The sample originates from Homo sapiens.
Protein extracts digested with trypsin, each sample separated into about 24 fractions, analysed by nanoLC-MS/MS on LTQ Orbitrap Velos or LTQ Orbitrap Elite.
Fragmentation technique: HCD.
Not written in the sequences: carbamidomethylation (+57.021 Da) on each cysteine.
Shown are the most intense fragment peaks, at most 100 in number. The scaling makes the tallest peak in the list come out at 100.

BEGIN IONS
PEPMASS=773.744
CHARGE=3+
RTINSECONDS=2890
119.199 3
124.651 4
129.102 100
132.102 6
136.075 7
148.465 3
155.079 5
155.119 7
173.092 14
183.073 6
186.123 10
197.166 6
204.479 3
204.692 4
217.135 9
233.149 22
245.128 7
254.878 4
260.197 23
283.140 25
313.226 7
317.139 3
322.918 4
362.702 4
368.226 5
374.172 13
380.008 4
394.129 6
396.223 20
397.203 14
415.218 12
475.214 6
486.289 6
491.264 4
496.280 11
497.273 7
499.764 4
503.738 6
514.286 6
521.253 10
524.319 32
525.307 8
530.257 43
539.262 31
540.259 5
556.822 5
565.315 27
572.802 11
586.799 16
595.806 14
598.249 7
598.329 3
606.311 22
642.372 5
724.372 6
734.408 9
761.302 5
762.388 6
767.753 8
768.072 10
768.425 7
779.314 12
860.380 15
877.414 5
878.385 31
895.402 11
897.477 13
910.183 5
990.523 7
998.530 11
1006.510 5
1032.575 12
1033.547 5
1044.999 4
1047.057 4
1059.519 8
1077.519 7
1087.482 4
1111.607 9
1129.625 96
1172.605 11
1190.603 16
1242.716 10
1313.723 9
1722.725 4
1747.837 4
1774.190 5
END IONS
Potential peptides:
* EAGKDDYVKALPGQLKPFETL | near certain
Modifications: none
Share of listed intensity explained: 59%
Cleavages seen: 10 of 20
Protein match: Glutathione S-transferase P (GSTP1, P09211)
Position in protein: 113-133
Organism: Homo sapiens
Neutral mass: 2318.210 Da
Fragment ions:
132.102,y1
136.075,Imm-Y
155.079,internal-PG
173.092,a2
183.073,b2-H2O
186.123,internal-GK
217.135,internal-PF-CO
233.149,y2
245.128,internal-PF
283.140,internal-PGQ
374.172,internal-PFE
396.223,internal-LPGQ
503.738,b9(2+)
524.319,internal-PGQLK
530.257,b10-H2O(2+)
539.262,b10(2+)
565.315,y10(2+)
586.799,b11-H2O(2+)
595.806,b11(2+)
598.249,b6-H2O
606.311,y5
734.408,y6
761.302,b7-H2O
768.072,prec-NH3(3+)
779.314,b7
860.380,b8-H2O
878.385,b8
897.477,b17-NH3(2+)
1032.575,y9
1059.519,b10-H2O
1077.519,b10
1111.607,y10-H2O
1129.625,y10
1172.605,b11-H2O
1190.603,b11
1242.716,y11